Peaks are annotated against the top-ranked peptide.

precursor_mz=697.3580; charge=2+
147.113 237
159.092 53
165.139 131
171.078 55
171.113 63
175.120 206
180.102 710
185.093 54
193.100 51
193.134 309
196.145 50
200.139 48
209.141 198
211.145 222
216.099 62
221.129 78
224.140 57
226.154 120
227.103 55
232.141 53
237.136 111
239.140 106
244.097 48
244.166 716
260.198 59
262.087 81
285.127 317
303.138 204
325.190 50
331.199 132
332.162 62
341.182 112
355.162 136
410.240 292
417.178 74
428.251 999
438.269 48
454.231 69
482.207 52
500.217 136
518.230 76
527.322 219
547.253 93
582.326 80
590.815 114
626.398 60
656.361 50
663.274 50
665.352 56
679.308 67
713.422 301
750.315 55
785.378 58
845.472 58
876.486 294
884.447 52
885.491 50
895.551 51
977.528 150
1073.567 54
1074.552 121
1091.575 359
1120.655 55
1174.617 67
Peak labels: y1 +K 147.113; y2 +P 244.166; y3 +S 331.199; y4 +P 428.251; y5 +V 527.322; y7 +SV 713.422; y8 +Y 876.486; y9 +T 977.528; y10 +N 1091.575; b2 +[Acetyl]-IM[Oxidation] 303.138; b3 +N 417.178; b4 +T 518.230; y2-H2O 226.154; y4-H2O 410.240; y10-H2O 1073.567; y10-NH3 1074.552; y11-CH4SO 1174.617; b2-CH4SO 239.140; b2-H2O 285.127; b4-CH4SO 454.231; b4-H2O 500.217; b6-H2O 750.315; internal PS 185.093; internal NT 216.099; internal M[Oxidation]N 262.087
Plausible peptides:
#1 [Acetyl]-IM[Oxidation]NTYSVVPSPK (prob. 85%)
#2 other (prob. 15%)
Mods: acetylation on the N-terminus and oxidation on M2
Calculated monoisotopic mass: 1392.6959 Da
Error: +4.0 ppm
Share of listed intensity explained: 58%
Bonds covered: 9 of 11
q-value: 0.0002
Residues the ladder does not order: I1-M2, S6-V7

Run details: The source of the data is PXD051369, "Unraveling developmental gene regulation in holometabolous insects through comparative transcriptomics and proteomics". Organism(s): Bombyx mori. Sample details: material: whole animal; time: pupa, day 3 post-pupation; stage: pupa. Protease used: trypsin. Precursors were fragmented using HCD; instrument: Orbitrap Exploris 480.